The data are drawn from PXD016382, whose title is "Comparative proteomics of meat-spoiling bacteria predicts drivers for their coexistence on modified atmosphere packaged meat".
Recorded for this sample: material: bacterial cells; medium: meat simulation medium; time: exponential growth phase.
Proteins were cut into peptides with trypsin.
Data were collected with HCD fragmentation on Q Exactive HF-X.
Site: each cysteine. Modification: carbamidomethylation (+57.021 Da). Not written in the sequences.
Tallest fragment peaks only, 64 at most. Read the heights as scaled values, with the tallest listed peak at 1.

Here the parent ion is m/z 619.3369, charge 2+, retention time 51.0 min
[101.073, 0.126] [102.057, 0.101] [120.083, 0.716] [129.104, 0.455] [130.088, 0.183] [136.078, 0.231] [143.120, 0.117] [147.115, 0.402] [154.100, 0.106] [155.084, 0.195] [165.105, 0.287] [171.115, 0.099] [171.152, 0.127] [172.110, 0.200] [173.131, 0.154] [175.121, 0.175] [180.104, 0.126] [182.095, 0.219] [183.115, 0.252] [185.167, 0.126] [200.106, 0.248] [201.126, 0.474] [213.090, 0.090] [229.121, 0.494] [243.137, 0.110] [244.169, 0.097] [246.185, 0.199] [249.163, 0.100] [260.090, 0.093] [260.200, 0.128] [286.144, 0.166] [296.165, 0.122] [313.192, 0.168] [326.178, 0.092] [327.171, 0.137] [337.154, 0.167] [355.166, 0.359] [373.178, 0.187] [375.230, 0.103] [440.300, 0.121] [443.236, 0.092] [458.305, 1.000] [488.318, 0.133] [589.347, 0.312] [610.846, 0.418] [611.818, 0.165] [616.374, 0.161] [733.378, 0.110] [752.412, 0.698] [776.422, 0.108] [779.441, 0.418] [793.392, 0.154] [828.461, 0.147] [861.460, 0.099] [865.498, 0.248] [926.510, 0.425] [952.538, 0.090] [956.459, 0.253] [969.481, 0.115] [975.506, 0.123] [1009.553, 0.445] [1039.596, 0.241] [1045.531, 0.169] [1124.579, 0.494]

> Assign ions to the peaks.
  147.12 y1
  260.20 y2
  458.31 y4
  589.35 y5
  752.41 y6
  865.50 y7
  952.54 y8
  1009.55 y9
  1124.58 y10
  229.12 b2
  286.14 b3
  373.18 b4
  129.10 y1-H2O
  130.09 y1-NH3
  355.17 b4-H2O
  201.13 a2
  260.09 int. DGS
  443.24 int. MPTL
  136.08 imm Y

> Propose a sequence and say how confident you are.
IDGSIYMPTLK (99%)

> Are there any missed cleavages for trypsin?
Zero missed sites.